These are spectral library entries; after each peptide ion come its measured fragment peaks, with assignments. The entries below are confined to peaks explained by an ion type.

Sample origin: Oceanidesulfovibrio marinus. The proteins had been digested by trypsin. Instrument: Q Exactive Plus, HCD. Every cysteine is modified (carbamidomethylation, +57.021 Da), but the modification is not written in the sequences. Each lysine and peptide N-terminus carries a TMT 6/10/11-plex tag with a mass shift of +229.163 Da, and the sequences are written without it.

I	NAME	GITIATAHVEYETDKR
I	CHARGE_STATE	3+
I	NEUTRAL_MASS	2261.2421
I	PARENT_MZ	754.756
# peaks
110.072/30 (imm H)
175.119/30 (y1)
230.170/39 (intact tag)
266.692/100 (y2++)
287.191/8 (b1)
374.728/7 (y4++)
400.275/9 (b2)
497.797/25 (b8++)
520.782/15 (y6++)
532.376/21 (y2)
547.331/10 (b9++)
611.854/13 (b10++)
703.365/9 (y9++)
748.753/11 (parent-H2O+++)
749.083/21 (parent-NH3+++)
786.495/6 (b6)
824.930/7 (y12++)
857.529/15 (b7)
932.001/7 (y14++)
1044.573/8 (b15++)
1169.600/9 (y7)
1268.675/8 (y8)
1730.877/11 (b14)
Conf.: 99%

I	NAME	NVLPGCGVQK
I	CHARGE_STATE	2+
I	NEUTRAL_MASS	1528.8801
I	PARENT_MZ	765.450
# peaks
230.170/83 (intact tag)
344.213/28 (b1)
376.275/19 (y1)
415.285/16 (a2)
443.281/73 (b2)
487.768/9 (y7++)
504.333/12 (y2)
556.365/100 (b3)
756.931/14 (parent-NH3++)
974.529/92 (y7)
1087.612/14 (y8)
1137.591/29 (b9-NH3)
Conf.: 99%

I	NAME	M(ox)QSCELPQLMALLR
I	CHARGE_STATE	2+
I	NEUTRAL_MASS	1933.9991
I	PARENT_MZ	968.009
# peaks
104.054/3 (imm M)
175.119/8 (y1)
230.170/8 (intact tag)
271.177/1 (y2-NH3)
288.203/1 (y2)
377.205/2 (b1)
441.265/2 (b2-CH4SO)
817.370/3 (b5-CH4SO)
881.376/2 (b5)
930.456/4 (b6-CH4SO)
936.008/100 (parent-CH4SO++)
941.561/5 (y8)
959.000/1 (parent-H2O++)
994.453/3 (b6)
1054.643/2 (y9)
1343.722/1 (y11)
1430.745/1 (y12)
Conf.: 99%

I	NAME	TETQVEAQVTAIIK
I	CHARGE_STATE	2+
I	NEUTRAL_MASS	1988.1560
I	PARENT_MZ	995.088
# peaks
230.170/70 (intact tag)
331.217/17 (b1)
376.275/100 (y1)
460.260/35 (b2)
489.359/59 (y2)
561.307/18 (b3)
602.443/31 (y3)
673.479/25 (y4)
689.365/32 (b4)
774.528/37 (y5)
788.440/35 (b5)
873.595/19 (y6)
917.477/35 (b6)
986.083/33 (parent-H2O++)
988.518/21 (b7)
1072.693/18 (y8)
1099.556/11 (b8-NH3)
1116.573/25 (b8)
1201.735/24 (y9)
1215.639/23 (b9)
1300.799/11 (y10)
1387.727/11 (b11)
1500.813/15 (b12)
Conf.: 99%